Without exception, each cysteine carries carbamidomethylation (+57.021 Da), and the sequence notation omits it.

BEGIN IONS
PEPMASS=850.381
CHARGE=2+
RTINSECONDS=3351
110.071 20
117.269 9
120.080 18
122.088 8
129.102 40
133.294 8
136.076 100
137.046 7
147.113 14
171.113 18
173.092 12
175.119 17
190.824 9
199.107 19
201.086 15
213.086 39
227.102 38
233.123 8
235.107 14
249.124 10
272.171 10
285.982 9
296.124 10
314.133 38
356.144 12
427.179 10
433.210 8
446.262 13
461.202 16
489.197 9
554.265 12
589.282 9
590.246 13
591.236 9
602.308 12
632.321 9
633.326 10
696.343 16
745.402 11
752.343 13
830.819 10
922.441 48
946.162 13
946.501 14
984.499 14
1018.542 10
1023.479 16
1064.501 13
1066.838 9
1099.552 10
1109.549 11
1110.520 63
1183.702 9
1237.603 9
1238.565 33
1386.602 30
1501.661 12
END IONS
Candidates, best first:
  TPDFESTGLYS[+27.9949]AMPR (fairly confident)
Mods: formylation on S11
Protein match: Glycine amidinotransferase, mitochondrial (GATM, P50440)
Residues: 155-169
Observed mass: 1698.747 Da
Fragment matches:
| m/z | ion |
|---|---|
| 120.080 | imm. F |
| 136.076 | imm. Y |
| 171.113 | a2 |
| 175.119 | y1 |
| 199.107 | b2 |
| 213.086 | int PD |
| 272.171 | y2 |
| 296.124 | b3-H2O |
| 314.133 | b3 |
| 433.210 | y7(2+) |
| 461.202 | b4 |
| 489.197 | int PDFE |
| 589.282 | y5 |
| 590.246 | b5 |
| 752.343 | y6 |
| 922.441 | y8 |
| 1023.479 | y9 |
| 1110.520 | y10 |
| 1501.661 | y13 |

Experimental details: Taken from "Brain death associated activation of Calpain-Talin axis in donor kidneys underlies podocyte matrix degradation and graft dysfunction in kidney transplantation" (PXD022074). The biological source of the sample is Homo sapiens. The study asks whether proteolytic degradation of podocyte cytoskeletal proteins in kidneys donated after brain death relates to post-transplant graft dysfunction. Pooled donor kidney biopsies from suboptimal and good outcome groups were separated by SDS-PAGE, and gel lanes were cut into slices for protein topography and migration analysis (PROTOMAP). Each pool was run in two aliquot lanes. Digest: trypsin. Mass spectrometer: Q Exactive HF.